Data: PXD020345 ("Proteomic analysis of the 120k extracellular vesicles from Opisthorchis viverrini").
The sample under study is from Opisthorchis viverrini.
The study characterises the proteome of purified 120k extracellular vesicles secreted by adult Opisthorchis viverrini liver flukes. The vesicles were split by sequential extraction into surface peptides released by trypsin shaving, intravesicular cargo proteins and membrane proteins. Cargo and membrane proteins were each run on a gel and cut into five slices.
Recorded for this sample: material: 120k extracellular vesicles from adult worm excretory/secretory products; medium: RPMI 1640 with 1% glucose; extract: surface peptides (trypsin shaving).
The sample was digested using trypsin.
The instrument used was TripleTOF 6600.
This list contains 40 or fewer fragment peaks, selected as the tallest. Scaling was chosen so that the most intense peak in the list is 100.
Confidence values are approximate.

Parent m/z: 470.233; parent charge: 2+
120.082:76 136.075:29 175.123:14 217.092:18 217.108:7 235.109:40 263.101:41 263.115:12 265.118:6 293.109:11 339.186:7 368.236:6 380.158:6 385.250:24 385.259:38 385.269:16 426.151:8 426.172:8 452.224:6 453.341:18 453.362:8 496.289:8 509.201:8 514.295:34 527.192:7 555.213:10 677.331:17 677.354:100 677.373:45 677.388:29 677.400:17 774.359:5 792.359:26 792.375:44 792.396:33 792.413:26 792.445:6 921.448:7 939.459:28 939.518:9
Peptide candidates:
* FDYEPLR (fairly high, 95%)
Elemental formula: C44H62N10O13
Monoisotopic mass: 938.4498 Da
Bonds covered: 5 of 6
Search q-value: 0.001
Precursor neutral mass: 938.451 Da
Stretches of unproven order: P5-L6
Marked peaks: 677.354 is y5, 120.082 is imm F, 263.101 is b2, 235.109 is a2, 385.259 is y3, 514.295 is y4, 792.396 is y6, 136.075 is imm Y, 939.459 is precursor, 175.123 is y1, 555.213 is b4, 426.172 is b3, 496.289 is y4-18, 339.186 is y5^2, 368.236 is y3-17